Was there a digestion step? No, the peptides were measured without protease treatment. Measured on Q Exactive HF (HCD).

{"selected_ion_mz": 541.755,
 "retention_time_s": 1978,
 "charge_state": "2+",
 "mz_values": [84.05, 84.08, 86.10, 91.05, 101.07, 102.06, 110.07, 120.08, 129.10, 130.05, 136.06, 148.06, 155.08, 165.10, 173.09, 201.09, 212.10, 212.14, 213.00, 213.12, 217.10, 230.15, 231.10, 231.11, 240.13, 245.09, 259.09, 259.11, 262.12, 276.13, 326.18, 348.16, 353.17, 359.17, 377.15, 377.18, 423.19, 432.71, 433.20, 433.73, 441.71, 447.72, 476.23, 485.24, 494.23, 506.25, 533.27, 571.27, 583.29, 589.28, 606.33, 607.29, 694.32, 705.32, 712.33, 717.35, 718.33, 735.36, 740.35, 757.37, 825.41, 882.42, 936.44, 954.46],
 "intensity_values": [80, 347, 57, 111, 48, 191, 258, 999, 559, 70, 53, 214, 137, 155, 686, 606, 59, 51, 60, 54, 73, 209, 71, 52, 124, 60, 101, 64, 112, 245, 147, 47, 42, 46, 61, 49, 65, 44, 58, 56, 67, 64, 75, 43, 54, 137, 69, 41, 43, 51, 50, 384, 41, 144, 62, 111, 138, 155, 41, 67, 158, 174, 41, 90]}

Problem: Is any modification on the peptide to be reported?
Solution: The answer is no.

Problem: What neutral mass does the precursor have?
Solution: 1081.495 Da, obtained as 2 × (m/z − 1.00728).

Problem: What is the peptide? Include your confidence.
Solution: AEFQTKTEE
Match confidence: firm
Other contenders: none close

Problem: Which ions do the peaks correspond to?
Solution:
84.05,imm(E-H2O)
84.08,imm(K-NH3)
101.07,imm(Q)
102.06,imm(E)
120.08,imm(F)
130.05,y1-H2O
148.06,y1
173.09,a2
201.09,b2
212.14,internal TK-H2O
230.15,internal TK
231.10,internal TE
259.09,y2-H2O
276.13,internal FQ
348.16,b3
359.17,y6-H2O++
377.18,internal FQT
432.71,y7-H2O++
433.20,y7-NH3++
441.71,y7++
506.25,y4
589.28,y5-H2O
607.29,y5
717.35,y6-H2O
718.33,y6-NH3
735.36,y6
882.42,y7
Another precursor seems to contribute: KELEEQHGI (2+), giving y3 326.18, y5 583.29, y6 712.33, b6 757.37, y7 825.41, y8 954.46